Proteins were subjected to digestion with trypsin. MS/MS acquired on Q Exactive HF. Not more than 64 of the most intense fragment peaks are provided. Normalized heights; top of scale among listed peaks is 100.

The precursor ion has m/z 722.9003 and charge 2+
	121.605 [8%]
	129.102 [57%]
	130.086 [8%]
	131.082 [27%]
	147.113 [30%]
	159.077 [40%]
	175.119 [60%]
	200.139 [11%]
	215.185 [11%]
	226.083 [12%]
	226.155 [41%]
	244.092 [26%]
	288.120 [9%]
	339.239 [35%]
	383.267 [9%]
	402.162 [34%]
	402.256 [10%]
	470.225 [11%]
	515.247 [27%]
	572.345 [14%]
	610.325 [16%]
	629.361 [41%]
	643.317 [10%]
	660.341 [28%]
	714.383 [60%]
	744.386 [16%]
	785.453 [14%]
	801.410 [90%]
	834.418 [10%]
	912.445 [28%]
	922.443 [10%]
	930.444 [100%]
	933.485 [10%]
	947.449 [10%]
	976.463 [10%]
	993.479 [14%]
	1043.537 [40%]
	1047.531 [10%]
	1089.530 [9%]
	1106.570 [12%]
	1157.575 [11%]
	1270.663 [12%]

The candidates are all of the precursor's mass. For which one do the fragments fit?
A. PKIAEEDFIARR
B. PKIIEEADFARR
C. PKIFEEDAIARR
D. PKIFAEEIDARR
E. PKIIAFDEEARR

E, i.e. PKIIAFDEEARR. b and y ions matched to peaks: 9 for A, 9 for B, 10 for C, 8 for D and 12 for E.

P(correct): 0.99
Matched peaks: 175.119: y1, 226.155: b2, 339.239: b3, 402.256: y3, 610.325: y10^2, 643.317: y5-17, 660.341: y5, 714.383: precursor-17^2, 785.453: b7, 922.443: y7, 993.479: y8, 1043.537: b9, 1089.530: y9-17, 1106.570: y9, 1270.663: b11